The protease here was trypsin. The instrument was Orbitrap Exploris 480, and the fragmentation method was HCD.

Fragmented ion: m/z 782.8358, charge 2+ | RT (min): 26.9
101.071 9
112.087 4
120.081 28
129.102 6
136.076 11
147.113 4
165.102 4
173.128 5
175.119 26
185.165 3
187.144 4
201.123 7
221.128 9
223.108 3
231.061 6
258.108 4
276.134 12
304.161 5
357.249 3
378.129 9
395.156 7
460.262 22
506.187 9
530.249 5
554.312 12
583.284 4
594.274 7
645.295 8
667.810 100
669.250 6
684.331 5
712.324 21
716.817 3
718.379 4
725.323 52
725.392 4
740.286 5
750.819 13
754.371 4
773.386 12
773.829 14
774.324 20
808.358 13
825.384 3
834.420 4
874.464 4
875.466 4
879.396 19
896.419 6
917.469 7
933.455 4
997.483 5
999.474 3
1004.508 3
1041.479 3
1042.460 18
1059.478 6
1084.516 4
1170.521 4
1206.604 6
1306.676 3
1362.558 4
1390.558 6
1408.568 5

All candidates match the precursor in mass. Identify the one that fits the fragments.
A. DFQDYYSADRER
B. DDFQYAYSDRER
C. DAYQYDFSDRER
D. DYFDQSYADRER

B, DDFQYAYSDRER. b and y ions matched to peaks: 10 for A, 16 for B, 5 for C and 7 for D.

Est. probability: 99%
Peak labels:
101.071	imm. Q
112.087	imm. R-NH3
120.081	imm. F
136.076	imm. Y
175.119	y1
231.061	b2
276.134	internal FQ
304.161	y2
378.129	b3
460.262	y3
506.187	b4
530.249	y8++
594.274	y9++
645.295	y5-NH3
667.810	y10++
669.250	b5
725.323	y11++
740.286	b6
773.829	p-H2O++
774.324	p-NH3++
808.358	y6-NH3
825.384	y6
879.396	y7-NH3
896.419	y7
1041.479	y8-H2O
1042.460	y8-NH3
1059.478	y8
1170.521	y9-NH3
1362.558	a11
1390.558	b11